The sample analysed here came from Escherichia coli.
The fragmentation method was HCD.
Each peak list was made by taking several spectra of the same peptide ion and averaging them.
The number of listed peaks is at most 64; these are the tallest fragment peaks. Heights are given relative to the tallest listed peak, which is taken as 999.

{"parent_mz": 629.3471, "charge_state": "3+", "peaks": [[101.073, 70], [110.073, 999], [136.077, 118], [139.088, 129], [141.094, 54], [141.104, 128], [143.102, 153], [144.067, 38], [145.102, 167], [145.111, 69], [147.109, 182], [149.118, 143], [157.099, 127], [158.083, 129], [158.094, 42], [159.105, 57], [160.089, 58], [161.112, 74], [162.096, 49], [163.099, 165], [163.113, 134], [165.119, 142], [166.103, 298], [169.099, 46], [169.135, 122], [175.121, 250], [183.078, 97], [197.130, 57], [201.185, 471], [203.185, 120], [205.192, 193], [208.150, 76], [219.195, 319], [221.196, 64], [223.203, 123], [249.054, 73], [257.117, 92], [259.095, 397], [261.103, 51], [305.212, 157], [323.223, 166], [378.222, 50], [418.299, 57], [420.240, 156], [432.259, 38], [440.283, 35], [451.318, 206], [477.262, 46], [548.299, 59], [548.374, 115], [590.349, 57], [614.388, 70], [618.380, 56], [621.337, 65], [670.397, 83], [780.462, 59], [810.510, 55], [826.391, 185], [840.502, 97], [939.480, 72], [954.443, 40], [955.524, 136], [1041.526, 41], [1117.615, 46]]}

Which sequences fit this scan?
(itraq8)-DQYDLHPVYK(itraq8) (confidence 99%)

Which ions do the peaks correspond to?
- 101.07: immonium Q
- 110.07: immonium H
- 136.08: immonium Y
- 305.21: tag ion
- 420.24: b1
- 451.32: y1
- 548.30: b2
- 614.39: y2
- 810.51: y4
- 826.39: b4
- 939.48: b5

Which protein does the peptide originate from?
Carbamoyl phosphate synthase large chain (carB, P00968), residues 518 to 527.

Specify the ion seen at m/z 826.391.
m/z 826.391 is labelled b4, which refers to the first 4 residues (DQYD), charge 1+.